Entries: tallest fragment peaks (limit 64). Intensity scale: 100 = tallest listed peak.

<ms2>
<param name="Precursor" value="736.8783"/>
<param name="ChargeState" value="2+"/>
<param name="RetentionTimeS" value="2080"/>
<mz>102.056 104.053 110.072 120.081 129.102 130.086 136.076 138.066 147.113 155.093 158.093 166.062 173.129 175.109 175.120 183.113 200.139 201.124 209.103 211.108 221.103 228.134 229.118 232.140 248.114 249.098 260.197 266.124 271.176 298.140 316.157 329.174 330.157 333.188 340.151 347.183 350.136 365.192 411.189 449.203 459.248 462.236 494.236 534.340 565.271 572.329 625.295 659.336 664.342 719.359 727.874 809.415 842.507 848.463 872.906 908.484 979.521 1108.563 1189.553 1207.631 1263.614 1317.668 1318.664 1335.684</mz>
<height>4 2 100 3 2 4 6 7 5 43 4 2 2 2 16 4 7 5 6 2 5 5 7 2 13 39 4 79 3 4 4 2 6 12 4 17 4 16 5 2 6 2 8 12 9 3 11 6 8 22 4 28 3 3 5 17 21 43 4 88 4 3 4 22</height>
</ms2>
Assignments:
110.072: Imm-H
1207.631: y11
266.124: b2
1108.563: y10
249.098: b2-NH3
809.415: y7
1335.684: y12
979.521: y9
347.183: b3-H2O
908.484: y8
175.120: y1
365.192: b3
248.114: b2-H2O
333.188: y3
625.295: y5
565.271: b5
494.236: b4
664.342: b6
200.139: int(QV-CO)
229.118: int(VE)
136.076: Imm-Y
228.134: int(QV)
201.124: int(VE-CO)
727.874: parent-H2O 2+
158.093: y1-NH3
1318.664: y12-NH3
102.056: Imm-E
848.463: b8
1317.668: y12-H2O
211.108: int(VE-H2O)
232.140: y2
462.236: y4
Rank 1: HQVEAVAIYETGR (near certain)
Chemical formula: C64H101N19O21; Error: +0.1 ppm; Bonds covered: 11 of 12; Protein match: Phenylalanine--tRNA ligase beta subunit (pheT, Q1D6D9); Protein positions: 575-587; Taxon: Myxococcus xanthus; Neutral mass: 1471.742 Da

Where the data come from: The sample analysed here came from Myxococcus xanthus DK 1622. Conditions of this sample: strain: DK1622 derivative. Protease used: trypsin. MS/MS acquired on Q Exactive.